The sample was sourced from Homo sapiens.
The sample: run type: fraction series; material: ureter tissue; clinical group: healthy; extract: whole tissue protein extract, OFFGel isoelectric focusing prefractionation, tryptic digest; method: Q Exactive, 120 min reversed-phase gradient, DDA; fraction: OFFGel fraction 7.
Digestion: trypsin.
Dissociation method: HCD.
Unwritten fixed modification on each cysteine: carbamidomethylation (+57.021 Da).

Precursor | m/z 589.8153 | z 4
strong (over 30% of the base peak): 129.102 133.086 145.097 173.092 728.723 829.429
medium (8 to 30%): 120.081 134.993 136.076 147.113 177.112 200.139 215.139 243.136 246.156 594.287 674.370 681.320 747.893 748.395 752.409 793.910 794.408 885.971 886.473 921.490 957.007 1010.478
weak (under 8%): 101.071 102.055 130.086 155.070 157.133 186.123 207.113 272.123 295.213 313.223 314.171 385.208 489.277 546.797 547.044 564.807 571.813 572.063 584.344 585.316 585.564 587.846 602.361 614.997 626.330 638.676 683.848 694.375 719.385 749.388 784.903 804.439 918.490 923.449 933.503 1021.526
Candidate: TAYGKDLIKDLKSELSGNFEK, probability 99%
Modified residues: none; Elemental formula: C105H170N26O35; Theoretical neutral mass: 2355.2322 Da; Error: -0.0 ppm; Intensity explained: 60%; Bonds covered: 15 of 20; Protein: Annexin A11 (ANXA11, P50995); Residues: 244-264; Species: Homo sapiens; Precursor neutral mass: 2355.232 Da; Order taken from the database: G4-K5, D6-L7, L11-K12, G17-F19
Ion assignments: [(102.06, "E immonium"), (120.08, "F immonium"), (129.10, "y_1-H2O"), (130.09, "y_1-NH3"), (136.08, "Y immonium"), (145.10, "a_2"), (147.11, "y_1"), (173.09, "b_2"), (186.12, "int. GK"), (215.14, "int. EL-CO"), (243.14, "int. EL"), (546.80, "y_19⁴⁺"), (547.04, "y_19⁴⁺+i"), (585.32, "precursor-H2O⁴⁺"), (585.56, "precursor-NH3⁴⁺"), (594.29, "y_5"), (626.33, "y_11²⁺"), (674.37, "y_18³⁺"), (681.32, "y_6"), (683.85, "y_12²⁺"), (694.38, "b_19³⁺"), (728.72, "y_19³⁺"), (747.89, "y_13²⁺"), (748.40, "y_13²⁺+i"), (749.39, "b_7"), (752.41, "y_20³⁺"), (794.41, "y_7"), (804.44, "y_14²⁺"), (918.49, "y_16²⁺"), (923.45, "y_8"), (1010.48, "y_9")]